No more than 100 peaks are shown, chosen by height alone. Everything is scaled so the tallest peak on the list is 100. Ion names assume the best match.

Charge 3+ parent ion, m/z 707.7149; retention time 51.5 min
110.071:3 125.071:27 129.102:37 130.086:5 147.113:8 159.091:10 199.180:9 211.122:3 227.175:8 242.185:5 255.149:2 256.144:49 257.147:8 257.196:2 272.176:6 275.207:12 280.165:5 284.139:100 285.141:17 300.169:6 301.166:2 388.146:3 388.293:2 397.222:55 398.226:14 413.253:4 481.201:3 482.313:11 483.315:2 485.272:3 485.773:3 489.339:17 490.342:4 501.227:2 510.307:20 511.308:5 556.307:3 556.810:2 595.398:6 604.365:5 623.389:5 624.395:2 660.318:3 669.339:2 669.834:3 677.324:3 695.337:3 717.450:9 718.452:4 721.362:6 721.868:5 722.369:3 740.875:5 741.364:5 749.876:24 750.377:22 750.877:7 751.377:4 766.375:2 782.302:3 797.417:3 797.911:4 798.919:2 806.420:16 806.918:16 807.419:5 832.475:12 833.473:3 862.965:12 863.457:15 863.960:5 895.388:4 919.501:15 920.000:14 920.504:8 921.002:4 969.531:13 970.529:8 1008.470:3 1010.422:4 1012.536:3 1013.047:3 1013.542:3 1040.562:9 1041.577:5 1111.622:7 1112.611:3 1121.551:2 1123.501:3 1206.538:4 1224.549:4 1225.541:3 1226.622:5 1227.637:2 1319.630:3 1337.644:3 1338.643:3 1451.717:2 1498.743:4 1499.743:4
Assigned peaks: y1 = 147.113, y2 = 275.207, y3 = 388.293, y4 = 489.339, y5 = 604.365, y6 = 717.450, y7 = 832.475, y8 = 969.531, y8^2+ = 485.272, y9 = 1040.562, y10^2+ = 556.307, y11 = 1226.622, y13^2+ = 721.362, y14 = 1498.743, y14^2+ = 749.876, y15^2+ = 806.420, y16^2+ = 862.965, y17^2+ = 919.501, y18^2+ = 1012.536, b2 = 284.139, b3 = 397.222, b4 = 510.307, b5 = 623.389, y1-H2O = 129.102, y1-NH3 = 130.086, y2-H2O = 257.196, y12-NH3^2+ = 669.339, y14-H2O^2+ = 740.875, y14-NH3^2+ = 741.364, y15-H2O^2+ = 797.417, y15-NH3^2+ = 797.911, a2 = 256.144, a4 = 482.313, a5 = 595.398, int. LL-CO = 199.180, int. LL = 227.175, int. LK = 242.185, int. WL-CO = 272.176, int. WL = 300.169, int. GSQD = 388.146, int. WLL = 413.253, int. HDLD = 481.201, imm(H) = 110.071, imm(W) = 159.091, a2 M+1 = 257.147, b2 M+1 = 285.141, b3 M+1 = 398.226, a4 M+1 = 483.315, y8^2+ M+1 = 485.773, y4 M+1 = 490.342, b4 M+1 = 511.308, y10^2+ M+1 = 556.810, b5 M+1 = 624.395, y6 M+1 = 718.452, y13^2+ M+1 = 721.868, y13^2+ M+2 = 722.369, y14^2+ M+1 = 750.377, y14^2+ M+2 = 750.877, y14^2+ M+3 = 751.377, y15^2+ M+1 = 806.918, y15^2+ M+2 = 807.419, y7 M+1 = 833.473, y17^2+ M+1 = 920.000, y17^2+ M+2 = 920.504, y17^2+ M+3 = 921.002, y8 M+1 = 970.529, y18^2+ M+1 = 1013.047, y18^2+ M+2 = 1013.542, y14 M+1 = 1499.743
ID: PWLLLGSQDAAHDLDTLKK
Probability: 0.99
Mods: none; Calculated mass: 2120.1266 Da; Error: -1.8 ppm; Share of listed intensity explained: 85%; Protein's organism: Homo sapiens

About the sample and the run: organism=Homo sapiens. Proteolytic enzyme: trypsin. MS/MS fragmentation: HCD.